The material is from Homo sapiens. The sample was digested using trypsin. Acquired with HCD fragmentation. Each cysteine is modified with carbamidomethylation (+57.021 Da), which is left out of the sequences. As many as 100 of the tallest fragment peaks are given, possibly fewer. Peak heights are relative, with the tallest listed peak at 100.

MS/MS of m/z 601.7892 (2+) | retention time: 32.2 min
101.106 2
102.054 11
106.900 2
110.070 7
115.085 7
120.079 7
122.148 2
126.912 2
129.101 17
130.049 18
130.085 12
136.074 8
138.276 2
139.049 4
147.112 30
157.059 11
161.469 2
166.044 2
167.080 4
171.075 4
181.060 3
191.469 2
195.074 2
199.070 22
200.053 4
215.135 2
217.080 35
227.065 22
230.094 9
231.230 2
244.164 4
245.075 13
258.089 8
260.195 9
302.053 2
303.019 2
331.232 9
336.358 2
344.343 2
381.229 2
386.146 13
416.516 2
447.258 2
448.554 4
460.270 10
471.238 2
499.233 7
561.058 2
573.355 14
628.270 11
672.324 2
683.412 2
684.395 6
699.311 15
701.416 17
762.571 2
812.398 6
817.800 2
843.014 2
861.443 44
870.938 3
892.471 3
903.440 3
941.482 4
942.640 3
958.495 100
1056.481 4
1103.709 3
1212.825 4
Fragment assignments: y1 +K at 147.11, y2 +L at 260.20, y3 +A at 331.23, y4 +E at 460.27, y5 +L at 573.36, y6 +Q at 701.42, y7 +C at 861.44, y8 +P at 958.50, b2 +[Acetyl]-DS at 245.08, y1-H2O at 129.10, y1-NH3 at 130.09, y6-NH3 at 684.40, y8-NH3++ at 471.24, b2-H2O at 227.07, a1 at 130.05, a2 at 217.08, internal PC-CO at 230.09, internal PC at 258.09, internal PCQ at 386.15, internal PCQL at 499.23, internal PCQLE at 628.27, internal PCQLEA at 699.31, imm K at 101.11, imm E at 102.05
Shortlist:
#1 [Acetyl]-DSPCQLEALK, 99%
Modified residues: acetylation on the N-terminus; Chemical formula: C50H83N13O19S; Theoretical neutral mass: 1201.5649 Da; Mass error: -0.9 ppm; Explained intensity: 72%; Protein: Ribonuclease inhibitor (RNH1, P13489); Protein's organism: Homo sapiens